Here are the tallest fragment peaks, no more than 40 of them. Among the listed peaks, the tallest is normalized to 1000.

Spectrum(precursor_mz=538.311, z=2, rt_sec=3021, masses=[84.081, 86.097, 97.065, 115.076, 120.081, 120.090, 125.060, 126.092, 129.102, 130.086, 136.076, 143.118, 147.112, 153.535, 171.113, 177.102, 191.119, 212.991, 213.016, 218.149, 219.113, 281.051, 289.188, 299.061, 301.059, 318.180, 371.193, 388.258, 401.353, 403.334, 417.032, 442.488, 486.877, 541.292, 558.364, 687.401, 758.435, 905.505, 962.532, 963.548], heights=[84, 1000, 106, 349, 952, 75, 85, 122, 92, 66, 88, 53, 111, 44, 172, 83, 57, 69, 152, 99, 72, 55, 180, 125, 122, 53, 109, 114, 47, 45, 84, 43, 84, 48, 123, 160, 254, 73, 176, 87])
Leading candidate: IGFAEK(ac)VAAK
Estimated confidence: near certain, 99%
Elemental formula: C50H82N12O14; Explained intensity: 70%; Backbone bonds with an ion: 9 of 9
Explained peaks: 147.112 [y1]; 218.149 [y2]; 289.188 [y3]; 388.258 [y4]; 558.364 [y5]; 687.401 [y6]; 758.435 [y7]; 905.505 [y8]; 962.532 [y9]; 171.113 [b2]; 318.180 [b3]; 129.102 [y1-H2O]; 130.086 [y1-NH3]; 143.118 [a2]; 191.119 [int(FA-CO)]; 219.113 [int(FA)]; 371.193 [int(AEK(ac))]; 84.081 [imm. K-NH3]; 86.097 [imm. L/I]; 120.081 [imm. F]; 126.092 [imm. K(ac)-NH3]

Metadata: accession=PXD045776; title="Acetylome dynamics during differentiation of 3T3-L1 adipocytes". The sample material stems from Mus musculus. Sample details: strain: 3T3-L1; material: differentiating adipocyte cells; extract: acetyl-lysine peptide immunoaffinity enrichment. Enzyme: trypsin. Instrument | Q Exactive HF.